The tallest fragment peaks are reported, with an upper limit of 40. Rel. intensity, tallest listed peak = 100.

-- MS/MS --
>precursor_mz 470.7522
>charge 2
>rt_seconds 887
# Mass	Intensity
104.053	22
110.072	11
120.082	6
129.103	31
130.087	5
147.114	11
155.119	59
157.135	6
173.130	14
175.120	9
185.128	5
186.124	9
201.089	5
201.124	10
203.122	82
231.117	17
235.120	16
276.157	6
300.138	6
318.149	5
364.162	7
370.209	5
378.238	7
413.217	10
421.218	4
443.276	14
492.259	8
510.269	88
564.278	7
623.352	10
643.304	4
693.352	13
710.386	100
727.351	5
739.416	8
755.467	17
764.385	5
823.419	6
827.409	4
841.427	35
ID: VMSLPHEK (confident)
PTMs: none | Calculated monoisotopic mass: 939.4848 Da | Share of listed intensity explained: 73% | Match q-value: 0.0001 | Protein: Cobalt-precorrin 5A acetaldehyde-lyase (SAMN02745219_00951, A0A1M6DK56) | Location: 209-216 | Neutral mass: 939.490 Da
Explained peaks: 104.053: imm M | 110.072: imm H | 129.103: y1-H2O | 130.087: y1-NH3 | 147.114: y1 | 173.130: int SL-CO | 201.124: int SL | 203.122: a2 | 231.117: b2 | 235.120: int PH | 276.157: y2 | 300.138: b3-H2O | 318.149: b3 | 364.162: int PHE | 413.217: y3 | 421.218: y7(2+) | 492.259: y4-H2O | 510.269: y4 | 623.352: y5 | 710.386: y6 | 823.419: y7-H2O | 841.427: y7

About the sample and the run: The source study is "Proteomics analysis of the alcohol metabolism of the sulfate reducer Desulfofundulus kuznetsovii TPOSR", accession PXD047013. The sample was sourced from Desulfofundulus sp. TPOSR. Conditions of this sample: strain: TPOSR (DSM 110707); genome: GCF_011393055.1; material: cells; treatment: lactate (20 mM) as electron donor; time: mid-exponential phase. The protease here was trypsin. Mass spectrometer: Orbitrap Exploris 480. Fragmentation method: HCD.